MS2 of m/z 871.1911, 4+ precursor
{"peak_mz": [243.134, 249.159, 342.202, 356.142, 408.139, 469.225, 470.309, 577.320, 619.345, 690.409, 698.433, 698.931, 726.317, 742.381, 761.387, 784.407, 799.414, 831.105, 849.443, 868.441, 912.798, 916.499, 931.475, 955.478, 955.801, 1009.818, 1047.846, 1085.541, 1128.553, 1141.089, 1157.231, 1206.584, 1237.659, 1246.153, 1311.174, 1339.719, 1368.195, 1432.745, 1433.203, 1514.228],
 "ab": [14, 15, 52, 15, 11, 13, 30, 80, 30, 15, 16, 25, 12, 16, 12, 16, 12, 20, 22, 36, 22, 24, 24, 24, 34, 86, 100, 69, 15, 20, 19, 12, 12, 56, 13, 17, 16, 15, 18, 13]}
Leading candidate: VEILYEDEPLKEYYTLMDIAYIYPWRR
Reliability: 0.90
Other possibilities: none close
Modifications: none
Formula: C165H241N35O46S
Monoisotopic mass: 3480.7316 Da
Bonds covered: 9 of 26
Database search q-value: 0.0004
Protein match: Polycomb group RING finger protein 2 (Pcgf2, P23798)
Location: 193-219
Observed mass: 3480.735 Da
Order not shown by the fragments: V1-I3, D7-E8, P9-L10, K11-Y14, T15-L16, M17-D18, I19-R27
Ion assignments: 342.202 is b3, 408.139 is internal YED, 619.345 is y9++, 742.381 is y11++, 831.105 is y19+++, 849.443 is y13++, 955.478 is y22+++, 1009.818 is y23+++, 1141.089 is y17++, 1206.584 is b20-NH3++, 1246.153 is y19++, 1368.195 is y21++, 1514.228 is y23++

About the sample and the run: The origin of the sample is Mus musculus. The sample: material: nuclear extract; extract: GFP-trap immunoprecipitate. Proteins were digested with trypsin. The mass spectrometer used was Q Exactive HF-X, with HCD as the fragmentation method.